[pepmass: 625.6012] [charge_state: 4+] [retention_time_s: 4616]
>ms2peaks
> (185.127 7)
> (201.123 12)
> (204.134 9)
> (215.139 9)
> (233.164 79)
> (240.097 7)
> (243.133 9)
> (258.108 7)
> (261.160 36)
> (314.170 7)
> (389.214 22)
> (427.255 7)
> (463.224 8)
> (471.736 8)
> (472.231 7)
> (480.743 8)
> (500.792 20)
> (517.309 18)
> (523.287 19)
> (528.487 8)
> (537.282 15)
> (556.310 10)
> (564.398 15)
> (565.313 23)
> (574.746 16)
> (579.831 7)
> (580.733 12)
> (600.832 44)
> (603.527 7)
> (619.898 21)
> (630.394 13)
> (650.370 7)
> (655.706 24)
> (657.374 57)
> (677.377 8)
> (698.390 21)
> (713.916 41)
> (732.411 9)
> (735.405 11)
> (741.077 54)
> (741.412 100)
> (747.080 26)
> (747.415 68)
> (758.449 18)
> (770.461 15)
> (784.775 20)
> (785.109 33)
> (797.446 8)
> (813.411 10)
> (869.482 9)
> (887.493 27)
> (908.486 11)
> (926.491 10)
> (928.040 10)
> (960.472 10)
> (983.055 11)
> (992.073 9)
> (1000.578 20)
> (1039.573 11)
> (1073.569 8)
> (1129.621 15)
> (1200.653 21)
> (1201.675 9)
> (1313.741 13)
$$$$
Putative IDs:
- FLEQQNK(+72.02)ILLAELEQLKGQGK [70%]
Precursor neutral mass: 2498.376 Da
Annotated peaks:
m/z 204.134: y2 +GK
m/z 389.214: y4 +GQ
m/z 517.309: y5 +K
m/z 630.394: y6 +L
m/z 758.449: y7 +Q
m/z 887.493: y8 +E
m/z 1000.578: y9 +L
m/z 500.792: y9^2
m/z 1129.621: y10 +E
m/z 565.313: y10^2
m/z 1200.653: y11 +A
m/z 600.832: y11^2
m/z 1313.741: y12 +L
m/z 657.374: y12^2
m/z 713.916: y13^2 +L
m/z 770.461: y14^2 +I
m/z 747.080: y19^3
m/z 784.775: y20^3 +L
m/z 261.160: b2 +FL
m/z 960.472: b7
m/z 480.743: b7^2
m/z 1073.569: b8 +I
m/z 537.282: b8^2
m/z 650.370: b10^2 +LL
m/z 869.482: y8-H2O
m/z 556.310: y10-H2O^2
m/z 471.736: b7-H2O^2
m/z 472.231: b7-NH3^2
m/z 677.377: b11-NH3^2
m/z 926.491: b15-H2O^2
m/z 233.164: a2
m/z 185.127: internal LA
m/z 215.139: internal LE-CO
m/z 240.097: internal EQ-H2O
m/z 243.133: internal LE
m/z 258.108: internal EQ
m/z 314.170: internal LAE
m/z 427.255: internal LLAE
m/z 747.415: y19^3 M+1
m/z 785.109: y20^3 M+1

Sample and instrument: Sample: Homo sapiens. Experimental condition: strain: JVM2; material: nuclear protein extract; genotype: BioID2 only (control); treatment: doxycycline 0.1 ug/mL and biotin 50 uM; time: 24 h; extract: streptavidin pull-down of biotinylated proteins. Proteolysis was carried out with trypsin. Tandem mass spectra were obtained on Orbitrap Fusion Lumos by means of HCD fragmentation.